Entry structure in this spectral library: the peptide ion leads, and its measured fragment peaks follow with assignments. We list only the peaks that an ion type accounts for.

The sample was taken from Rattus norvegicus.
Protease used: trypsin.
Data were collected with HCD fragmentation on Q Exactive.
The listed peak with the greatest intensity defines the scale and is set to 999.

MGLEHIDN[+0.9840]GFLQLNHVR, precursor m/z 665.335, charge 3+
175.119 = 999 y1; 766.432 = 319 y6; 638.371 = 253 y5;
525.293 = 244 y4; 1115.468 = 164 b10; 968.405 = 118 b9;
411.242 = 92 y3; 681.332 = 90 b6; 1228.541 = 83 b11;
274.186 = 76 y2; 879.508 = 74 y7; 1097.481 = 73 b10-H2O
P(correct): 0.90

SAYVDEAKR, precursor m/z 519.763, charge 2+
618.322 = 999 y5; 175.119 = 790 y1; 717.388 = 616 y6;
880.449 = 400 y7; 159.077 = 378 b2; 322.140 = 354 b3;
503.299 = 224 y4; 374.252 = 179 y3
P(correct): 0.99

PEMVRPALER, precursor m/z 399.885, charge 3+
175.119 = 999 y1; 550.798 = 830 y9²⁺; 199.108 = 600 a2;
585.335 = 570 y5; 486.276 = 523 y8²⁺; 227.102 = 208 b2;
158.092 = 165 y1-NH3; 823.477 = 117 y7-NH3; 387.215 = 103 internal MVR;
724.405 = 102 y6-NH3; 488.279 = 78 y4; 417.243 = 75 y3
P(correct): 0.95

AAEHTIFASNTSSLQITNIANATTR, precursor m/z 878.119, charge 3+
961.504 = 999 y9; 633.331 = 647 y6; 1074.593 = 539 y10;
860.460 = 426 y8; 1202.648 = 395 y11; 562.293 = 311 y5;
841.412 = 219 b8; 746.415 = 209 y7; 770.380 = 205 b7;
623.315 = 174 b6; 1299.603 = 152 b13-H2O; 510.232 = 130 b5;
242.151 = 125 internal LQ; 1412.682 = 122 b14-H2O; 1042.485 = 114 b10;
928.443 = 113 b9; 175.119 = 110 y1; 448.252 = 107 y4;
377.215 = 106 y3; 1185.617 = 106 y11-NH3; 1143.525 = 99 b11;
201.124 = 96 internal SL; 605.301 = 94 b6-H2O; 910.444 = 92 b9-H2O;
1300.586 = 90 b13-NH3; 173.129 = 89 internal SL-CO; 216.098 = 87 internal NT;
572.272 = 87 b11²⁺; 1317.614 = 80 b13; 944.480 = 74 y9-NH3;
1558.742 = 73 b15; 329.182 = 70 internal SLQ; 1430.679 = 70 b14;
606.783 = 65 b12-H2O²⁺; 1057.560 = 61 y10-NH3; 1212.575 = 58 b12-H2O;
1230.596 = 54 b12; 492.222 = 53 b5-H2O; 409.186 = 53 b4;
1315.724 = 52 y12; 276.167 = 48 y2; 186.088 = 47 internal AN;
214.155 = 46 internal LQ-CO; 1213.558 = 45 b12-NH3; 1125.535 = 43 b11-H2O;
311.172 = 43 internal SLQ-H2O
P(correct): 0.99

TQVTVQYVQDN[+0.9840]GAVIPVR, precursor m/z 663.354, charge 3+
371.240 = 999 y3; 230.114 = 726 b2; 941.507 = 725 y9;
826.479 = 716 y8; 173.128 = 667 internal VT-CO; 1069.565 = 654 y10;
583.392 = 597 y5; 484.323 = 559 y4; 175.119 = 534 y1;
711.449 = 518 y7; 201.124 = 513 internal VT; 329.182 = 374 b3;
228.134 = 334 internal QV; 820.421 = 308 b7; 511.287 = 280 b5-H2O;
657.356 = 280 b6; 244.093 = 268 internal QD; 654.426 = 257 y6;
1052.535 = 245 y10-NH3; 412.220 = 237 b4-H2O; 802.406 = 212 b7-H2O;
391.198 = 191 internal VQY; 354.215 = 188 y3-NH3; 311.172 = 139 b3-H2O;
803.397 = 121 b7-NH3; 183.114 = 118 internal VT-H2O; 312.153 = 110 b3-NH3;
1051.557 = 107 y10-H2O; 343.162 = 104 internal VQD; 529.296 = 100 b5
P(correct): 0.99